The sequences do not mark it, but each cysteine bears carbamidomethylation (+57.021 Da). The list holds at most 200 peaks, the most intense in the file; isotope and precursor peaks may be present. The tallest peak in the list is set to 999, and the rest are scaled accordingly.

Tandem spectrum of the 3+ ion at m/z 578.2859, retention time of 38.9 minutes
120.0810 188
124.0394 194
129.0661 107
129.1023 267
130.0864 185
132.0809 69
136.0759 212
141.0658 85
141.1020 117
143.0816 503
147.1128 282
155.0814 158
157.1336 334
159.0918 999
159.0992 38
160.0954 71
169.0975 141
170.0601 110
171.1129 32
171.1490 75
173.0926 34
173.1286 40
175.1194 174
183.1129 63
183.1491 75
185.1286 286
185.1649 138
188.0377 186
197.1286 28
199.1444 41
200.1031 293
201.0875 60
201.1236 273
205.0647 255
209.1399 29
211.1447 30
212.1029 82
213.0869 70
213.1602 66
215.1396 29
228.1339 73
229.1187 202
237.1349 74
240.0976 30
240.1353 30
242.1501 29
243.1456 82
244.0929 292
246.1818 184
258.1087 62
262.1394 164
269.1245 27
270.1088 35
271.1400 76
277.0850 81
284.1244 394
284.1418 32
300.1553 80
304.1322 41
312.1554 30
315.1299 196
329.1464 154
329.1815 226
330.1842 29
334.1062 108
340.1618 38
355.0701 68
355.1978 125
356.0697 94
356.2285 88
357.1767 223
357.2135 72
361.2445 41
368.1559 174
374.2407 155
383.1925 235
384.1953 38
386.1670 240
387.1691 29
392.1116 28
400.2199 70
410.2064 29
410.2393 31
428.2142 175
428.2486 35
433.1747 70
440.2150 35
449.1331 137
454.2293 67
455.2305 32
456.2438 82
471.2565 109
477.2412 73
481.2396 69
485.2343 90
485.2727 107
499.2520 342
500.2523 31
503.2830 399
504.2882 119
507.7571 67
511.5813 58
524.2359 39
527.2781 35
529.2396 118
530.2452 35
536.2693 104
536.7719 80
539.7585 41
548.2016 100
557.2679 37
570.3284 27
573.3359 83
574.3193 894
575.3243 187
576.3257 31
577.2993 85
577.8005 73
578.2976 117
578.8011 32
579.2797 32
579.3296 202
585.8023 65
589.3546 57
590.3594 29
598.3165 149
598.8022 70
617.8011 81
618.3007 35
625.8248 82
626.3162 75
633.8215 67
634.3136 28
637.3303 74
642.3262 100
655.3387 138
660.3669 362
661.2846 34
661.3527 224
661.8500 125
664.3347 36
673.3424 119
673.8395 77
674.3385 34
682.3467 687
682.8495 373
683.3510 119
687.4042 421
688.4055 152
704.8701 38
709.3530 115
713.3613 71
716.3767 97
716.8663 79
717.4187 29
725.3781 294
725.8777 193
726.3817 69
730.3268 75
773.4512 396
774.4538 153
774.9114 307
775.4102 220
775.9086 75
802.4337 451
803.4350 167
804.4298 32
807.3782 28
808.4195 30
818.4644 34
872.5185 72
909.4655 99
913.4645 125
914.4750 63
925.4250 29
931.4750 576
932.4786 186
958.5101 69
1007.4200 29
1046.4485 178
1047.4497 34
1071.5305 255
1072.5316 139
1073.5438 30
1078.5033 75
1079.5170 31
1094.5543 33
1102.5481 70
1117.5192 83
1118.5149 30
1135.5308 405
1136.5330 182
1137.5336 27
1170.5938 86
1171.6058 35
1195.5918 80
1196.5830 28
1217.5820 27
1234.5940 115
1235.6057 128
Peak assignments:
m/z 147.1128: y1 +K
m/z 246.1818: y2 +V
m/z 374.2407: y3 +Q
m/z 503.2830: y4 +E
m/z 574.3193: y5 +A
m/z 687.4042: y6 +L
m/z 802.4337: y7 +D
m/z 931.4750: y8 +E
m/z 1078.5033: y9 +M(ox)
m/z 539.7585: y9 2+
m/z 1135.5308: y10 +G
m/z 1234.5940: y11 +V
m/z 617.8011: y11 2+
m/z 143.0816: b2 +AA
m/z 200.1031: b3 +G
m/z 271.1400: b4 +A
m/z 386.1670: b5 +D
m/z 499.2520: b6 +I
m/z 598.3165: b7 +V
m/z 655.3387: b8 +G
m/z 1046.4485: b11 +M(ox)ED
m/z 129.1023: y1-H2O
m/z 130.0864: y1-NH3
m/z 356.2285: y3-H2O
m/z 357.2135: y3-NH3
m/z 485.2727: y4-H2O
m/z 913.4645: y8-H2O
m/z 507.7571: y9-CH4SO 2+
m/z 1071.5305: y10-CH4SO
m/z 1117.5192: y10-H2O
m/z 1170.5938: y11-CH4SO
m/z 1217.5820: y11-NH3
m/z 585.8023: y11-CH4SO 2+
m/z 368.1559: b5-H2O
m/z 481.2396: b6-H2O
m/z 637.3303: b8-H2O
m/z 243.1456: a4
m/z 471.2565: a6
m/z 570.3284: a7
m/z 244.0929: internal GAD
m/z 300.1553: internal ADI
m/z 304.1322: internal VGM(ox)
m/z 315.1299: internal AGAD
m/z 329.1464: internal AEQ
m/z 334.1062: internal GM(ox)E
m/z 357.1767: internal EQV
m/z 392.1116: internal M(ox)ED
m/z 428.2142: internal AEQV
m/z 433.1747: internal VGM(ox)E
m/z 449.1331: internal GM(ox)ED
m/z 387.1691: b5 isotope
m/z 500.2523: b6 isotope
m/z 504.2882: y4 isotope
m/z 575.3243: y5 isotope
m/z 576.3257: y5 2nd isotope
m/z 618.3007: y11 2+ isotope
m/z 688.4055: y6 isotope
m/z 803.4350: y7 isotope
m/z 914.4750: y8-H2O isotope
m/z 932.4786: y8 isotope
m/z 1047.4497: b11 isotope
m/z 1072.5316: y10-CH4SO isotope
m/z 1073.5438: y10-CH4SO 2nd isotope
m/z 1118.5149: y10-H2O isotope
m/z 1136.5330: y10 isotope
m/z 1137.5336: y10 2nd isotope
m/z 1171.6058: y11-CH4SO isotope
m/z 1235.6057: y11 isotope
Assignment: AAGADIVGM(ox)EDLAEQVK
Probability: 99%
Could also be: none
PTMs: oxidation on M9; Share of listed intensity explained: 43%; Protein: Large ribosomal subunit protein uL1 (rplA, Q0K603); Species: Cupriavidus necator; Measured neutral mass: 1731.836 Da

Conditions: Organism(s): Cupriavidus necator H16. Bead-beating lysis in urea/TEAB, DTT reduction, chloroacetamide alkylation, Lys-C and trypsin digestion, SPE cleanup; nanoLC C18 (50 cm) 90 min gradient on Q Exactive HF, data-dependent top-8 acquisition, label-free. Sample conditions: strain: H16 (DSM 428); genome: GCA_000009285.2; material: whole cells; setting: chemostat steady state; medium: minimal medium, ammonium limitation (fructose carbon source); dilution rate: 0.20 per hour. The digesting enzyme was trypsin. The fragmentation method was HCD, and the measurements were made on Q Exactive HF.